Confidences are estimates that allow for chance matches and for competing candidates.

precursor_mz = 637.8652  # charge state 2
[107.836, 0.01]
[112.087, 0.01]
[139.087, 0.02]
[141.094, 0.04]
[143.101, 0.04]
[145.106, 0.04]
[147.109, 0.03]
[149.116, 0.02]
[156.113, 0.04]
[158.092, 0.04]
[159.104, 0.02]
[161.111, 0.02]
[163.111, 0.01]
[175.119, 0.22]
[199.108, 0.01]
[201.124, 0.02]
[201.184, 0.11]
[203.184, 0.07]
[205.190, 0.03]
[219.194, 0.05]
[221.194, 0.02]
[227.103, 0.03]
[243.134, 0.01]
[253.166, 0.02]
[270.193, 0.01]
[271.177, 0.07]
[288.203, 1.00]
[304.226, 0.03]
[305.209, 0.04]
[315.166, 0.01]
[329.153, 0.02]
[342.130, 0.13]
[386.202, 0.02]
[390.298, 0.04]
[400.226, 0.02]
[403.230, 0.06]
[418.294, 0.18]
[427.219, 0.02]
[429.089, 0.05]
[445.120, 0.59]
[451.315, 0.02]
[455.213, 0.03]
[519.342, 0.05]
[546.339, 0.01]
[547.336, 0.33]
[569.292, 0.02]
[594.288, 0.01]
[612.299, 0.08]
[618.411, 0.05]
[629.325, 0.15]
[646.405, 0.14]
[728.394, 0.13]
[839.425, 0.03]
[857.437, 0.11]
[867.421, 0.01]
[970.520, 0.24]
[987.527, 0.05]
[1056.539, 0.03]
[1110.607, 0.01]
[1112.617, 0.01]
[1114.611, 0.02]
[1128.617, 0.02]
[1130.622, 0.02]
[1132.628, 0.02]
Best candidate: [iTRAQ8plex]-LEVPEDLR
Posterior probability: 0.50
Other candidates: [iTRAQ8plex]-LEVPEDIR - 0.50
Ions assigned for the first candidate: y2 (288.203); b2 (547.336); y1 (175.119); b1 (418.294); y5 (629.325); b3 (646.405); int. PED (342.130); y6 (728.394); y7 (857.437); y5-NH3 (612.299); y2-NH3 (271.177); y3 (403.230); a2 (519.342); b6 (987.527); a3 (618.411); y1-NH3 (158.092); whole tag (305.209); a1 (390.298); int. EVPE (455.213); int. PE (227.103); y7-H2O (839.425); y3-NH3 (386.202); immonium R-NH3 (112.087); y5^2 (315.166); y2-H2O (270.193); int. PE-CO (199.108)

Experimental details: The biological source of the sample is Rattus rattus. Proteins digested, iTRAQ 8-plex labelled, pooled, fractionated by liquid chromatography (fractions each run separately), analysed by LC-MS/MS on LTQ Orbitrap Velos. Sample details: material: INS-1E insulinoma cells; strain: INS-1E. Digestion protease: trypsin. Data were collected with HCD fragmentation on LTQ Orbitrap Velos.